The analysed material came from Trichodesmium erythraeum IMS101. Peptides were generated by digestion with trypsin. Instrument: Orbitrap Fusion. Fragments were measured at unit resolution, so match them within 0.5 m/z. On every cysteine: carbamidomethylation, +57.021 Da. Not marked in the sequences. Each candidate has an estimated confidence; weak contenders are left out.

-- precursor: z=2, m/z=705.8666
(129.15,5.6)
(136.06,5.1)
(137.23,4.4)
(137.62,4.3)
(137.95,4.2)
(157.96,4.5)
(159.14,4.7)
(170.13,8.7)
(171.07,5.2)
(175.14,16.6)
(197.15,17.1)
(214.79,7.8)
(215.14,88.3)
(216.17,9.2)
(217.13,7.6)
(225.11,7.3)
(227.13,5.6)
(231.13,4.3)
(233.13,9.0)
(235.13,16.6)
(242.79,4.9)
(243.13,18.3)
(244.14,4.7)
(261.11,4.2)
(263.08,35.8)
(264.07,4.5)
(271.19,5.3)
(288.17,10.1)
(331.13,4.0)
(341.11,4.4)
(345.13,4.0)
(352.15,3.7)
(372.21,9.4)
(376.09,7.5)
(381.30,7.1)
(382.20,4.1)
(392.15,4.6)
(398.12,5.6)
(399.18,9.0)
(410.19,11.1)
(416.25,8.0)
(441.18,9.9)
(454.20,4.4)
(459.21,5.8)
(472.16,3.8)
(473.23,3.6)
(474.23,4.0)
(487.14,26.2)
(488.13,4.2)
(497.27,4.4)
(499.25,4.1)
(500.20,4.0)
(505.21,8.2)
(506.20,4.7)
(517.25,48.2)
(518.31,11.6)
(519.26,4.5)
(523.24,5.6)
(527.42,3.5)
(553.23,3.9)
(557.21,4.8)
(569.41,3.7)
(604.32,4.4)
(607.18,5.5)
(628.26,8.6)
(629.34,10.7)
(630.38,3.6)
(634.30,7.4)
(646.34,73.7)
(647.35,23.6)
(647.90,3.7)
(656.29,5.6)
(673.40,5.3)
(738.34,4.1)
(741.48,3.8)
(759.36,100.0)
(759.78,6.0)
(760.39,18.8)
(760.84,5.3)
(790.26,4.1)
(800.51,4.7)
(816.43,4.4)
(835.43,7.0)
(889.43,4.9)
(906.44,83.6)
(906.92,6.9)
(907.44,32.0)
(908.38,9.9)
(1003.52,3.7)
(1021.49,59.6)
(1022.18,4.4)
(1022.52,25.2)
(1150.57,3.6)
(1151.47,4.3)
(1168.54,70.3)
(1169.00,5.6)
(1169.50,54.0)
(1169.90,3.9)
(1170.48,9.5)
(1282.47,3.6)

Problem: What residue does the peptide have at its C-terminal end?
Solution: Residue: arginine (R).

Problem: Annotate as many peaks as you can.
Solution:
m/z 175.14: y1 +R
m/z 288.17: y2 +L
m/z 416.25: y3 +Q
m/z 517.25: y4 +T
m/z 646.34: y5 +E
m/z 759.36: y6 +L
m/z 906.44: y7 +F
m/z 1021.49: y8 +D
m/z 1168.54: y9 +F
m/z 243.13: b2 +EI
m/z 505.21: b4 +FD
m/z 271.19: y2-NH3
m/z 399.18: y3-NH3
m/z 499.25: y4-H2O
m/z 628.26: y5-H2O
m/z 629.34: y5-NH3
m/z 741.48: y6-H2O
m/z 889.43: y7-NH3
m/z 1003.52: y8-H2O
m/z 1150.57: y9-H2O
m/z 225.11: b2-H2O
m/z 372.21: b3-H2O
m/z 487.14: b4-H2O
m/z 634.30: b5-H2O
m/z 215.14: a2
m/z 488.13: b4-H2O isotope
m/z 518.31: y4 isotope
m/z 630.38: y5-NH3 isotope
m/z 647.35: y5 isotope

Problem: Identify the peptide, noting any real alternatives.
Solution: EIFDFLETQLR
Confidence in the match: 0.99

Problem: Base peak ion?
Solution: The peak at m/z 759.36 is y6: the last 6 residues (LETQLR), charge 1+.

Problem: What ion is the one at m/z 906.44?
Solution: m/z 906.44 is y7: the last 7 residues (FLETQLR), charge 1+.